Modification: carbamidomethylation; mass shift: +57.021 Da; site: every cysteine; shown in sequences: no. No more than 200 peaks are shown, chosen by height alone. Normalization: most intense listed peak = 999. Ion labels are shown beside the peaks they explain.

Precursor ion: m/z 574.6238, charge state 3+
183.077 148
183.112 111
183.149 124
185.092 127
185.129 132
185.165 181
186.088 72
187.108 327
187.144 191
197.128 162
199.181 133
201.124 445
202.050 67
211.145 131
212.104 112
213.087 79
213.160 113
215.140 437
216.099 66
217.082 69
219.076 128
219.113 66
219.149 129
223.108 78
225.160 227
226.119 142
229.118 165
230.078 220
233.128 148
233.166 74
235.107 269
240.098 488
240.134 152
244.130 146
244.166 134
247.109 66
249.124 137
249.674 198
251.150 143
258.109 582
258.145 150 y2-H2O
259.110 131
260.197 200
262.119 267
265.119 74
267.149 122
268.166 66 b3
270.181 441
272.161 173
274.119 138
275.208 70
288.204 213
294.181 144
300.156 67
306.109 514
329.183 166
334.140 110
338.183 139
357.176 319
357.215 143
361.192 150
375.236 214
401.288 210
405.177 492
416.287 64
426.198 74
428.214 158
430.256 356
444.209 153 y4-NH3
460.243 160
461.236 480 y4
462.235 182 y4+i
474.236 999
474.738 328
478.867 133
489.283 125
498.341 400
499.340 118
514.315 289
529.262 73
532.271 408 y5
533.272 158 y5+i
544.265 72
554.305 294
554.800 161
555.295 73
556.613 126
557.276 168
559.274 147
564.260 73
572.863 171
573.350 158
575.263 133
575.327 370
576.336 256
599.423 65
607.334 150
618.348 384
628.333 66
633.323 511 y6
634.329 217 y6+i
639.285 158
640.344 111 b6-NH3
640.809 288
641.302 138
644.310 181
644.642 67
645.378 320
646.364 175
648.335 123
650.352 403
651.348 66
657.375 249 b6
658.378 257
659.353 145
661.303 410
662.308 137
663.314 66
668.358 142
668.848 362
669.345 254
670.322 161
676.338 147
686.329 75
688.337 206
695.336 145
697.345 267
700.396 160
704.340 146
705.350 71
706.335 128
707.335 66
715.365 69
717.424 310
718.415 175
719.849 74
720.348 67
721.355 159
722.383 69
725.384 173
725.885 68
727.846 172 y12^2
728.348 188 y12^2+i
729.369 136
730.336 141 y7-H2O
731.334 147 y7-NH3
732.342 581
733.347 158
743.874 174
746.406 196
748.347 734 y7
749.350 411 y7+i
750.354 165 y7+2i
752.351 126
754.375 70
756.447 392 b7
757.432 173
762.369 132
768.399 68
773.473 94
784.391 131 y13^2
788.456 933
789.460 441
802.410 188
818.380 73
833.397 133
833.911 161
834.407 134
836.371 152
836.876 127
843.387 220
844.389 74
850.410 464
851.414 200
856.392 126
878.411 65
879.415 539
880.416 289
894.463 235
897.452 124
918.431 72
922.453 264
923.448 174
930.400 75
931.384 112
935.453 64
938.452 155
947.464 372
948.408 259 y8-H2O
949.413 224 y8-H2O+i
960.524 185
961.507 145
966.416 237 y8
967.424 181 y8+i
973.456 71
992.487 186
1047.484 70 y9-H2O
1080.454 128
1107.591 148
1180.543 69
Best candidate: GPIKFNVW(+31.99)DTAGQEK
Reliability: very likely
Modified residues: dioxidation on W8
Elemental formula: C77H116N20O25
Mass error: +4.4 ppm
Explained intensity: 16%
Bonds covered: 8 of 14
Protein: GTP-binding nuclear protein Ran (RAN, P62826)
Neutral mass: 1720.850 Da
Stretches of unproven order: G1-P2, K4-N6, G12-K15

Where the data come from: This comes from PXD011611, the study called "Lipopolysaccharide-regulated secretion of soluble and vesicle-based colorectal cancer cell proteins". The sample was obtained from Homo sapiens. Conditions of this sample: health: colorectal cancer. Protein digestion was performed with trypsin. How were the spectra acquired? On Q Exactive, using HCD.